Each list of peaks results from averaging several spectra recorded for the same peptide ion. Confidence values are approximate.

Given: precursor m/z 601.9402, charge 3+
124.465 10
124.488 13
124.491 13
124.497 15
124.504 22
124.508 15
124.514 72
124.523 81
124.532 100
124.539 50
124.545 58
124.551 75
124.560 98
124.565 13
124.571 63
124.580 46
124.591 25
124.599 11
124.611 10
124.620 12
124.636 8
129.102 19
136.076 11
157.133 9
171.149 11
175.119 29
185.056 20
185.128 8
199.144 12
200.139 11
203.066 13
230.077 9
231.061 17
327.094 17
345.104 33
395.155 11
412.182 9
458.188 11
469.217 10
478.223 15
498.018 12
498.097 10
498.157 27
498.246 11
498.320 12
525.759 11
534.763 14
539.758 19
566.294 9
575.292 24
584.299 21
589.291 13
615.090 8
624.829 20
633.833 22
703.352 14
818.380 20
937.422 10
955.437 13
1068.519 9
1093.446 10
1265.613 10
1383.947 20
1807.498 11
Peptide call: DDNLVVLH[Phospho]DHYLDR (0.90)
Modified residues: phosphorylation on H8
Theoretical neutral mass: 1802.7989 Da
Intensity explained: 12%
Bond coverage: 7 of 13
From protein: Glycerophosphodiester phosphodiesterase, periplasmic (glpQ, P09394)
Residues whose order the peaks leave open: V5-H8, Y11-D13
Annotated peaks: 345.10 b_3; 175.12 y_1; 818.38 y_6; 327.09 b_3-H2O; 231.06 b_2; 703.35 y_5; 203.07 a_2; 458.19 b_4; 136.08 Imm-Y; 566.29 y_4

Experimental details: Sample from Escherichia coli. Fragmentation: HCD.